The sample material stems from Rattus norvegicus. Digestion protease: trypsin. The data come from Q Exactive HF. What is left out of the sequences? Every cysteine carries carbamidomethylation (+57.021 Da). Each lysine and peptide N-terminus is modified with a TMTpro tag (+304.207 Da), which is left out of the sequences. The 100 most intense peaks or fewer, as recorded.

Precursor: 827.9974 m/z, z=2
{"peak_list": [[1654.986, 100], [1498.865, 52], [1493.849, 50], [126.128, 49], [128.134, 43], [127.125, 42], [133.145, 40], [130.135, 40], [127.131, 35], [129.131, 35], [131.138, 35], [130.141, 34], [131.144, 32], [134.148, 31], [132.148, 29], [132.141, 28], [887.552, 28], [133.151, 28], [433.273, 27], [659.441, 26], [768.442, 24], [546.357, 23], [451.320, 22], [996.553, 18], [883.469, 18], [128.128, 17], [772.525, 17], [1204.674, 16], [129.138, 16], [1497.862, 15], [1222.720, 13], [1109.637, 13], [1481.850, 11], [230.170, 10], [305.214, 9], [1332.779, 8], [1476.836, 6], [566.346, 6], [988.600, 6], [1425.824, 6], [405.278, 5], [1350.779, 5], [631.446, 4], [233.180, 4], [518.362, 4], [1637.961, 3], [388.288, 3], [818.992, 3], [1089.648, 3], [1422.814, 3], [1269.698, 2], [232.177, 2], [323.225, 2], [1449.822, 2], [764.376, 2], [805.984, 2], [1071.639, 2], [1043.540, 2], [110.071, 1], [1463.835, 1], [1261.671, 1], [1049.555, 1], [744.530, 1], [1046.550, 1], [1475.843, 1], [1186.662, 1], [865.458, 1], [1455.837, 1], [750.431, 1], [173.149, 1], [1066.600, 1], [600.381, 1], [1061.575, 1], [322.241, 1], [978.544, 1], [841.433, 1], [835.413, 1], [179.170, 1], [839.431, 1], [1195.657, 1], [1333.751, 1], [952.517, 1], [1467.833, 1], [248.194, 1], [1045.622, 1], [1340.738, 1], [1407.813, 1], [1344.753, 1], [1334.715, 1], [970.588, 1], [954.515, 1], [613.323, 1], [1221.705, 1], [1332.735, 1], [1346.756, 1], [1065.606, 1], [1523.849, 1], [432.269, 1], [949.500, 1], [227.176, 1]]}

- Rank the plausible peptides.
  QLLLDTTDK, 99%

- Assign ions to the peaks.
  126.128  tag reporter
127.125  tag reporter
127.131  tag reporter
128.128  tag reporter
128.134  tag reporter
129.131  tag reporter
129.138  tag reporter
130.135  tag reporter
130.141  tag reporter
131.138  tag reporter
131.144  tag reporter
132.141  tag reporter
132.148  tag reporter
133.145  tag reporter
133.151  tag reporter
134.148  tag reporter
227.176  int LL
305.214  intact tag
405.278  a1
433.273  b1
451.320  y1
518.362  a2
546.357  b2
566.346  y2
631.446  a3
659.441  b3
744.530  a4
750.431  y4-H2O
768.442  y4
772.525  b4
818.992  prec-H2O 2+
865.458  y5-H2O
883.469  y5
887.552  b5
970.588  b6-H2O
978.544  y6-H2O
988.600  b6
996.553  y6
1071.639  b7-H2O
1089.648  b7
1109.637  y7
1186.662  b8-H2O
1204.674  b8
1222.720  y8
1654.986  prec

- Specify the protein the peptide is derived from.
  Spectrin beta chain, non-erythrocytic 2 (Sptbn2, Q9QWN8), residues 1901 to 1909.